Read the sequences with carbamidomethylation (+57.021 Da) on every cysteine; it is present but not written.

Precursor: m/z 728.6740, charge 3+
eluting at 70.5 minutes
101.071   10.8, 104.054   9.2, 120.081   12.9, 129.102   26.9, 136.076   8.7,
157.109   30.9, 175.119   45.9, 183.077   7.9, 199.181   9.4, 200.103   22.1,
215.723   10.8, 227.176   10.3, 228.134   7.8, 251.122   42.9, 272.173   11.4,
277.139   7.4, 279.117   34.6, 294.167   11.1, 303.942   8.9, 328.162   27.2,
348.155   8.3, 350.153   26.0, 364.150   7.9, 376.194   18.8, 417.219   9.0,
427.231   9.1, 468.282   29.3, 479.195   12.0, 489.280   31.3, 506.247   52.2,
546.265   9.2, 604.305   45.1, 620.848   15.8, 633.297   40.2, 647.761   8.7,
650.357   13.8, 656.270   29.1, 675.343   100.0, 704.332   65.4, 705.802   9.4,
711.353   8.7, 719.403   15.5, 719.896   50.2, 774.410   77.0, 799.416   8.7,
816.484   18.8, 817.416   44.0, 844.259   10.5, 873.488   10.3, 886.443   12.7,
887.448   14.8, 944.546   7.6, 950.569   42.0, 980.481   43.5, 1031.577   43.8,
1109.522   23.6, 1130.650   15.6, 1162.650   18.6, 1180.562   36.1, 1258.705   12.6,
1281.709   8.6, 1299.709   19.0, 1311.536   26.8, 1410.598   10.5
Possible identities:
- KPELPDGDNDDDVVADISNR [90%]
Modified residues: none; Bond coverage: 8 of 19; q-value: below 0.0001; From protein: Scinderin (Scin, Q60604); Residues: 227-246; Species: Mus musculus; Precursor neutral mass: 2183.000 Da
Interpreted peaks:
- 675.343: y6
- 774.410: y7
- 175.119: y1
- 604.305: y5
- 489.280: y4
- 157.109: y1-H2O
- 468.282: b4
- 656.270: b12^2+
- 1311.536: b12
- 376.194: y3
- 1410.598: b13
- 873.488: y8
- 705.802: b13^2+
- 647.761: b12-NH3^2+
Likely also present: RHPDYSVSLLLR (2+), giving b2 294.167, b4 506.247, y8 950.569, y10 1162.650, y11 1299.709

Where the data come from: organism=Mus musculus. Sample conditions: genotype: wild type; health: healthy. Protein digestion was performed with trypsin. The instrument was Q Exactive HF-X, and the fragmentation method was HCD.